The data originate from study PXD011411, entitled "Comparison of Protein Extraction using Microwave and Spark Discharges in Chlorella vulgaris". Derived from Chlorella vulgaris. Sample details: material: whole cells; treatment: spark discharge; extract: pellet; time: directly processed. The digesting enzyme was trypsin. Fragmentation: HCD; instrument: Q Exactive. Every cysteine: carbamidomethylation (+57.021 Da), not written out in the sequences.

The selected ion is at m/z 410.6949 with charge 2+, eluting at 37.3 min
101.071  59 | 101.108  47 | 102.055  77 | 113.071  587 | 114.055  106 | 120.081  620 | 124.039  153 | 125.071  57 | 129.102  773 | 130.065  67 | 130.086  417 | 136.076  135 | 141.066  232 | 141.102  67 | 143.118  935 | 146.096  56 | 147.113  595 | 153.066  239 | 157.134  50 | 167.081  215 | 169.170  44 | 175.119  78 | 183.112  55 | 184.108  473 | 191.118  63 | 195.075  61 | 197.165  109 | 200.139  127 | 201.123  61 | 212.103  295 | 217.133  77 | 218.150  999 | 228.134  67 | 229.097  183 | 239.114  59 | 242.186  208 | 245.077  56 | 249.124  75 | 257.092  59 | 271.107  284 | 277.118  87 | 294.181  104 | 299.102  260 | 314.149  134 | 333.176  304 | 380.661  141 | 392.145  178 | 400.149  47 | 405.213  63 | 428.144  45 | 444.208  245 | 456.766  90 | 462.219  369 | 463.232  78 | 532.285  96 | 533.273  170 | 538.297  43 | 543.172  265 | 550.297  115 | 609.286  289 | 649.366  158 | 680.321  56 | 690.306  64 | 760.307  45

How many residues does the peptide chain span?
The peptide has 7 residues.

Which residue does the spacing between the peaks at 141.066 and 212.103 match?
They sit 71.037 apart, and that matches alanine (A) (residue mass 71.037).

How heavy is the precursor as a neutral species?
The expression (m/z − 1.00728) × 2 evaluates to 819.375 Da.

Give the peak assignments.
101.108: imm. K, 102.055: imm. E, 113.071: a1, 120.081: imm. F, 129.102: y1-H2O, 130.086: y1-NH3, 141.066: b1, 147.113: y1, 184.108: a2, 195.075: b2-NH3, 200.139: y2-H2O, 201.123: y2-NH3, 212.103: b2, 218.150: y2, 245.077: int ED, 249.124: int FE-CO, 277.118: int FE, 333.176: y3, 392.145: int FED, 444.208: y4-H2O, 462.219: y4, 609.286: y5, 680.321: y6

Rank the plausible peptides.
(+26)-NAFEDAK (prob. 90%)

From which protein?
Antifreeze protein (D9Q98_008220, A0A9D4TG85), residues 49 to 55 (not unique: other genes encoding it, 10).

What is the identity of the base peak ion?
Ion: y2. m/z: 218.150. Corresponds to the last 2 residues (AK), charge 1+.

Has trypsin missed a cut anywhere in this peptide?
It has none.